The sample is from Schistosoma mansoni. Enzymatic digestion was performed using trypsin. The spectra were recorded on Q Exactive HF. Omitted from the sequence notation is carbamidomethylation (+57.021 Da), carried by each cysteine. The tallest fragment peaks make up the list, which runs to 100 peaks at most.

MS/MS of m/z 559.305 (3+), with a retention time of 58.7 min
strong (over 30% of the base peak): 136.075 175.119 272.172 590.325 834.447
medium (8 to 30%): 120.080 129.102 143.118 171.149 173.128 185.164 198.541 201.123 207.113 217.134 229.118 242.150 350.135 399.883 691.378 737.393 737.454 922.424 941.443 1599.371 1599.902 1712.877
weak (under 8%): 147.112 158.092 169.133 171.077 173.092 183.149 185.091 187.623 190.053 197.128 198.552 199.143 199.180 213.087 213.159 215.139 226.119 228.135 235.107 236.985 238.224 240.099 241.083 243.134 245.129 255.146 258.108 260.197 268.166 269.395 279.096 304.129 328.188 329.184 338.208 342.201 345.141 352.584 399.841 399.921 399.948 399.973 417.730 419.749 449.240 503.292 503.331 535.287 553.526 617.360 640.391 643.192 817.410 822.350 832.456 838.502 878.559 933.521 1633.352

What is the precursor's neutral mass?
From (m/z − 1.00728) × 3 we get 1674.893 Da.

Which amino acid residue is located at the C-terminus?
Arginine [R].

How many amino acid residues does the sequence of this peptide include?
Residue count: 15.

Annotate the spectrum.
ion	m/z
F immonium	120.080
y1-17	158.092
a2	171.149
y1	175.119
b2	199.143
b3-18	268.166
int SIQ	329.184
int QTD	345.141
y7(2+)	417.730
y4	503.292
y5	590.325
y6	737.393
y7-17	817.410
y7	834.447
y8	933.521

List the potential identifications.
VVSIQTDVPFSTNIR
Est. probability: 0.99
Runners-up: none